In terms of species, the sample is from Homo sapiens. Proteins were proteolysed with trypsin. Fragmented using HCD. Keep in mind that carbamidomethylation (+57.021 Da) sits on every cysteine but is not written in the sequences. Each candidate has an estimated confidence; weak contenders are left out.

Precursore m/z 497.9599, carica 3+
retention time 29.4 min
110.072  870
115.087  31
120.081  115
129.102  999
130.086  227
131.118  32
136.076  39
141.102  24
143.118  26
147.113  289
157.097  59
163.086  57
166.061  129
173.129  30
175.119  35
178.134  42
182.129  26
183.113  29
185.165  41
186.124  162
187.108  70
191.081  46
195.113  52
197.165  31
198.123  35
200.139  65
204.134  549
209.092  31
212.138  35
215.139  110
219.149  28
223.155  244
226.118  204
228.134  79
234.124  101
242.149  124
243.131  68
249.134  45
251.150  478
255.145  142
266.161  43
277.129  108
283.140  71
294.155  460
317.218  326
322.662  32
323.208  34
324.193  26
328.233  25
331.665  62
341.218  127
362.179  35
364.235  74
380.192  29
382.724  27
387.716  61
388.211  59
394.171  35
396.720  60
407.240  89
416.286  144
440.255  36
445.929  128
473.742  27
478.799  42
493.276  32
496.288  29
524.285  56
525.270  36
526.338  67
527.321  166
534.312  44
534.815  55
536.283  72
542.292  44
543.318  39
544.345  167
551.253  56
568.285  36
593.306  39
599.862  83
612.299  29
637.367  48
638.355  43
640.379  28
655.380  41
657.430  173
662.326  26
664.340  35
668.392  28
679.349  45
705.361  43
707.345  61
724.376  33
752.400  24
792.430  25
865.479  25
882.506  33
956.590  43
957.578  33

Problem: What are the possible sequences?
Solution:
1. (+43.01)-LHLEGNKLQVLGK: high, 99%

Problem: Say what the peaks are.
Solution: y1 at 147.113, y2 at 204.134, y3 at 317.218, y4 at 416.286, y5 at 544.345, y6 at 657.430, y9 at 956.590, y9 2+ at 478.799, y10 2+ at 543.318, y11 2+ at 599.862, y12 2+ at 668.392, y12 3+ at 445.929, b1 at 157.097, b2 at 294.155, b3 at 407.240, b4 at 536.283, b5 at 593.306, b6 at 707.345, y1-NH3 at 130.086, y2-H2O at 186.124, y2-NH3 at 187.108, y5-NH3 at 527.321, y10-H2O 2+ at 534.312, a1 at 129.102, a2 at 266.161, a6 at 679.349, QV-CO internal at 200.139, HL-CO internal at 223.155, QV internal at 228.134, LQ internal at 242.149, HL internal at 251.150, LQV internal at 341.218, HLE-H2O internal at 362.179, HLE internal at 380.192, Imm-H at 110.072, y10-H2O 2+ M+1 at 534.815